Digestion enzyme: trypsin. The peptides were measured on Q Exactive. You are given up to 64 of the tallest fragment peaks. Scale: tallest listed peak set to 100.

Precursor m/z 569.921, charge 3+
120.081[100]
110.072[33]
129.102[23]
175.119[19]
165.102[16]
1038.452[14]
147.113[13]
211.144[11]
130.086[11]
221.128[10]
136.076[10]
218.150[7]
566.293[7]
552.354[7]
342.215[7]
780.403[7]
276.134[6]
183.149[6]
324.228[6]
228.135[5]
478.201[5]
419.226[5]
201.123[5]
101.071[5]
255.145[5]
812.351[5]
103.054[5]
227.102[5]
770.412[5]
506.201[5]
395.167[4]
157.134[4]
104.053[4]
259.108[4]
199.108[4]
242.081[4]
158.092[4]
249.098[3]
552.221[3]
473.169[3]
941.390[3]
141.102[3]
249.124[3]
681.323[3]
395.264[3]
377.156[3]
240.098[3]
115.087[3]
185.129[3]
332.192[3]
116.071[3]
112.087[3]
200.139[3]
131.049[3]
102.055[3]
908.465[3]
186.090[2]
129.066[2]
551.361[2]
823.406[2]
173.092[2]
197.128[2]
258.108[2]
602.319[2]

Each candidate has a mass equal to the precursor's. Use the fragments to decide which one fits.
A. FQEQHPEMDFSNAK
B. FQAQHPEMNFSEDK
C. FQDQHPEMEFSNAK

Option: A; peptide: FQEQHPEMDFSNAK.

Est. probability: 99%
Peak assignments: 120.081 = imm. F | 110.072 = imm. H | 129.102 = y1-18 | 1038.452 = y9 | 147.113 = y1 | 130.086 = y1-17 | 218.150 = y2 | 566.293 = y5 | 276.134 = b2 | 419.226 = y4 | 201.123 = y2-17 | 101.071 = imm. Q | 812.351 = y7 | 227.102 = internal-PE | 395.167 = internal-EQH | 104.053 = imm. M | 259.108 = b2-17 | 199.108 = internal-PE-28 | 473.169 = internal-PEMD | 941.390 = y8 | 681.323 = y6 | 377.156 = internal-EQH-18 | 240.098 = internal-QE-18 | 332.192 = y3 | 200.139 = y2-18 | 102.055 = imm. E | 258.108 = internal-QE